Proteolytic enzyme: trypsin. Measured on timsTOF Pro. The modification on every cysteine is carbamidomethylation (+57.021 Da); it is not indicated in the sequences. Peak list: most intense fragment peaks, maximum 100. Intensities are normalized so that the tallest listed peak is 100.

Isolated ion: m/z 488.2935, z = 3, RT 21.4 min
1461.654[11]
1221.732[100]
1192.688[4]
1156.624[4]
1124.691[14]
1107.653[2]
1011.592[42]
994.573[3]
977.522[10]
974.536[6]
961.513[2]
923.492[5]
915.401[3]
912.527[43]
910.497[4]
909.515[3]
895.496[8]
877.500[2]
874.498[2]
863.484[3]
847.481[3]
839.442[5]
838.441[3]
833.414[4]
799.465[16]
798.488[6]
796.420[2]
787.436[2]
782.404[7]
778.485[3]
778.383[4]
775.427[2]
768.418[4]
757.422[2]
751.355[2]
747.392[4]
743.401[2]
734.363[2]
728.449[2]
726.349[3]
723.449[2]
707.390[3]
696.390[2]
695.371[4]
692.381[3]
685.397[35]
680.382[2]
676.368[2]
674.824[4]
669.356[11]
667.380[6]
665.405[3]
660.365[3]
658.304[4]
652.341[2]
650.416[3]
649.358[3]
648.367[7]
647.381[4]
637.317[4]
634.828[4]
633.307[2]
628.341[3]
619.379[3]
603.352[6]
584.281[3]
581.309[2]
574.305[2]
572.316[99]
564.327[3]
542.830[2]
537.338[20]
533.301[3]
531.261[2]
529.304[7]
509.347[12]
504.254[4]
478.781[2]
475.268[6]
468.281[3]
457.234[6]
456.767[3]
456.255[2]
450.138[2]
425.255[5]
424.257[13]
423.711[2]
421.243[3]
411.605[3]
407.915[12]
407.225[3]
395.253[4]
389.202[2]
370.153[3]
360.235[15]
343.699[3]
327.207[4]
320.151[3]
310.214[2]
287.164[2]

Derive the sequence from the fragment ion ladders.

With m/z 488.2935 and charge 3+, the precursor has a neutral mass of 1461.859 Da.

We read the y series from the C-terminus, starting from water plus a proton (19.018):
y? 360.235: +341.217 = an unread stretch
y? 475.268: +115.033 = D
y? 572.316: +97.048 = P
y? 685.397: +113.081 = L/I
y? 798.488: +113.091 = L/I
y? 912.527: +114.039 = N
y? 1011.592: +99.065 = V
y? 1124.691: +113.099 = L/I
y? 1221.732: +97.041 = P
From the final y ion to the full peptide (MH+): 241.13 = a gap that could be L/I + Q

Reading from the N-terminal end, the b series starts at a proton (1.007):
b? 665.405: +664.398 = an unread stretch
b? 778.485: +113.080 = L/I

Result: {241.13}PLVNLLPD{341.217}, incomplete where a mass is shown. Each L may be isoleucine.

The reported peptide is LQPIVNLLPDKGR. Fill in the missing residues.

241.13 = LQ (calculated 241.143)
341.217 = KGR (calculated 341.218)
Whole peptide: calculated 1461.867 Da, measured 1461.859.

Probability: 99%
Identified fragments:
| m/z | ion |
|---|---|
| 310.21 | internal PIV |
| 360.24 | y3+ |
| 407.92 | y11+++ |
| 424.26 | internal PIVN |
| 456.77 | y8++ |
| 475.27 | y4+ |
| 537.34 | internal PIVNL |
| 572.32 | y5+ |
| 647.38 | b6-H2O+ |
| 648.37 | b6-NH3+ |
| 665.41 | b6+ |
| 667.38 | y6-H2O+ |
| 685.40 | y6+ |
| 778.49 | b7+ |
| 798.49 | y7+ |
| 895.50 | y8-NH3+ |
| 912.53 | y8+ |
| 994.57 | y9-NH3+ |
| 1011.59 | y9+ |
| 1107.65 | y10-NH3+ |
| 1124.69 | y10+ |
| 1221.73 | y11+ |